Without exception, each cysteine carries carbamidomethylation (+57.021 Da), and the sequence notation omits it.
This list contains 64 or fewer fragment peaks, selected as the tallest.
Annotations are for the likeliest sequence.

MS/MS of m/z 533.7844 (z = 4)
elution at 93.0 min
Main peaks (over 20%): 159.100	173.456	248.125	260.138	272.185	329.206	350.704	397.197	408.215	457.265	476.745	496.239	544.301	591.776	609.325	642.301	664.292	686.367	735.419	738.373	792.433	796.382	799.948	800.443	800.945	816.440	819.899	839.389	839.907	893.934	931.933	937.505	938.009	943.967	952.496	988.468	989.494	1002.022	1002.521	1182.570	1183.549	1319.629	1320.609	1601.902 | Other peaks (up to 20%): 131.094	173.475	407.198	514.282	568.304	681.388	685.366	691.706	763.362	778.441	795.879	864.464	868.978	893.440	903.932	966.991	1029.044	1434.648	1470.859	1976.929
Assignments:
131.094,z1
260.138,z2
397.197,z3
407.198,c3
664.292,c5
735.419,z14++
799.948,z15++
800.443,z15++ M+1
868.978,c16++
937.505,c17++
938.009,c17++ M+1
1002.022,c18++
1002.521,c18++ M+1
Top hit: ELM[Oxidation]QEQVHVLGVGLAVHEK
Posterior probability: 90%
Elemental formula: C93H154N26O29S | Mass error: -0.5 ppm | Share of listed intensity explained: 24% | Protein: Dedicator of cytokinesis protein 3 (Dock3, Q8CIQ7) | Residues: 1581-1599 | Protein's organism: Mus musculus

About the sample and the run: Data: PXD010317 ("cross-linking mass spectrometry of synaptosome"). Taxonomy: Mus musculus. Cleaved with trypsin. Tandem mass spectra were obtained on LTQ Orbitrap Elite by means of ETD fragmentation.